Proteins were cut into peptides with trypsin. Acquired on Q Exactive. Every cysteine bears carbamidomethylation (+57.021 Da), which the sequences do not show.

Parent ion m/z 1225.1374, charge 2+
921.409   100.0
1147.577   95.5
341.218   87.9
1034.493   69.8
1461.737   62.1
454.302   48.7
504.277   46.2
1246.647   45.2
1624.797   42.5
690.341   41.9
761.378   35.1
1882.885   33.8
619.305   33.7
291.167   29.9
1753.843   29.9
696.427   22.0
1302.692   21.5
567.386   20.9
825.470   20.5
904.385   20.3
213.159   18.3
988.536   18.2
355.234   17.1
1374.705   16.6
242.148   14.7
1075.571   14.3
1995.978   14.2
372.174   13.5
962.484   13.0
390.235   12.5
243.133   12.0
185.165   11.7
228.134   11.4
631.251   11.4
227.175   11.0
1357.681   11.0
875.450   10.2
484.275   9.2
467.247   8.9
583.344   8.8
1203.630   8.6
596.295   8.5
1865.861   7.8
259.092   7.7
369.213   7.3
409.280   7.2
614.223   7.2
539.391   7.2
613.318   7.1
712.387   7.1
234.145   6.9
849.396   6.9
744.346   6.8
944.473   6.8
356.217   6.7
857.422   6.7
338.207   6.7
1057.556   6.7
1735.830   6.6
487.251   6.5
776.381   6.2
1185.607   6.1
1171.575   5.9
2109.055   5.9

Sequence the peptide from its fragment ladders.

The precursor at m/z 1225.1374, charge 2+, has a neutral mass of 2448.260 Da.

y series, read from the C-terminus, starting from water plus a proton (19.018):
y2 234.145: +215.127 = a gap (could be K + S, in either order)
y3 291.167: +57.022 = G
y4 390.235: +99.068 = V
y5 504.277: +114.042 = N
y6 619.305: +115.028 = D
y7 690.341: +71.036 = A
y8 761.378: +71.037 = A
y9 921.409: +160.031 = C(+57.02)
y10 1034.493: +113.084 = L/I
y11 1147.577: +113.084 = L/I
y12 1246.647: +99.070 = V
y13 1374.705: +128.058 = Q
y14 1461.737: +87.032 = S
y15 1624.797: +163.060 = Y
y16 1753.843: +129.046 = E
y17 1882.885: +129.042 = E
y18 1995.978: +113.093 = L/I
y19 2109.055: +113.077 = L/I
The whole peptide (MH+) lies 340.21 above the last y ion, matching residues not identified by this step

Starting from a proton (1.007), the b series reads from the N-terminus:
b2 213.159: +212.152 = a gap (could be L/I + V, in either order)
b3 341.218: +128.059 = Q
b4 454.302: +113.084 = L/I
b5 567.386: +113.084 = L/I
b6 696.427: +129.041 = E
b7 825.470: +129.043 = E
b8 988.536: +163.066 = Y
b9 1075.571: +87.035 = S
b10 1203.630: +128.059 = Q
b11 1302.692: +99.062 = V

So far the sequence reads {212.152}QLLEEYSQVLLCAADNVG{215.127}, with masses in place of the unread parts. Any L could be I.

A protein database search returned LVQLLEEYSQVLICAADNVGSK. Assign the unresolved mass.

212.152: LV, 212.152 by calculation
215.127: SK, 215.127 by calculation
Its calculated mass is 2448.257 Da, and the precursor gives 2448.260.

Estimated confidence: very strong, 99%
Identified fragments: 921.409 = y9 | 1147.577 = y11 | 341.218 = b3 | 1034.493 = y10 | 1461.737 = y14 | 454.302 = b4 | 504.277 = y5 | 1246.647 = y12 | 1624.797 = y15 | 690.341 = y7 | 761.378 = y8 | 1882.885 = y17 | 619.305 = y6 | 291.167 = y3 | 1753.843 = y16 | 696.427 = b6 | 1302.692 = b11 | 567.386 = b5 | 825.470 = b7 | 904.385 = y9-NH3 | 213.159 = b2 | 988.536 = b8 | 355.234 = int QLL | 1374.705 = y13 | 242.148 = int QL | 1075.571 = b9 | 1995.978 = y18 | 372.174 = int LEE | 390.235 = y4 | 243.133 = int LE | 185.165 = a2 | 228.134 = int VQ | 227.175 = int LL | 1357.681 = y13-NH3 | 484.275 = int QLLE | 1203.630 = b10 | 1865.861 = y17-NH3 | 259.092 = int EE | 539.391 = a5 | 234.145 = y2 | 744.346 = y8-NH3 | 356.217 = int LLE | 338.207 = int LLE-H2O | 1057.556 = b9-H2O | 1735.830 = y16-H2O | 487.251 = y5-NH3 | 1185.607 = b10-H2O | 2109.055 = y19